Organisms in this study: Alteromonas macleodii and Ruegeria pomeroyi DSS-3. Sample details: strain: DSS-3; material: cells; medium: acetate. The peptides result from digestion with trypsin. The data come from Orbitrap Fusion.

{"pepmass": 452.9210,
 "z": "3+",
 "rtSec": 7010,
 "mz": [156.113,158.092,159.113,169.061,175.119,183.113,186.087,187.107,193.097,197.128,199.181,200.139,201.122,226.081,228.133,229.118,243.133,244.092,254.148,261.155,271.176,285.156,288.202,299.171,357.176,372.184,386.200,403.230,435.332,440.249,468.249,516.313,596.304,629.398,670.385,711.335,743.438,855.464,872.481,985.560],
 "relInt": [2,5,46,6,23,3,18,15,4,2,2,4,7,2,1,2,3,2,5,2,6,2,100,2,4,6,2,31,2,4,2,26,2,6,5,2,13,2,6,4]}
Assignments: 175.12 (y1+ +R) | 288.20 (y2+ +I) | 403.23 (y3+ +D) | 516.31 (y4+ +L) | 629.40 (y5+ +L) | 743.44 (y6+ +N) | 872.48 (y7+ +E) | 985.56 (y8+ +L) | 187.11 (b2+ +SV) | 372.18 (b4+ +GQ) | 158.09 (y1-NH3+) | 271.18 (y2-NH3+) | 386.20 (y3-NH3+) | 468.25 (b5-NH3+) | 596.30 (b6-H2O+) | 711.34 (b7-NH3+) | 159.11 (a2+) | 186.09 (int GQ) | 200.14 (int NL-CO) | 201.12 (int LD-CO) | 226.08 (int EN-H2O) | 228.13 (int NL) | 229.12 (int LD) | 243.13 (int LE) | 244.09 (int EN) | 285.16 (int VGQ) | 299.17 (int GQL) | 357.18 (int LEN)
Sequence: SVGQLENLLDIR
Conf.: high
PTMs: none | Explained intensity: 90% | Cleavages seen: 9 of 11 | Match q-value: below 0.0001 | Taxon: Ruegeria pomeroyi | Neutral mass: 1355.741 Da | Residues whose order the peaks leave open: S1-V2, G3-Q4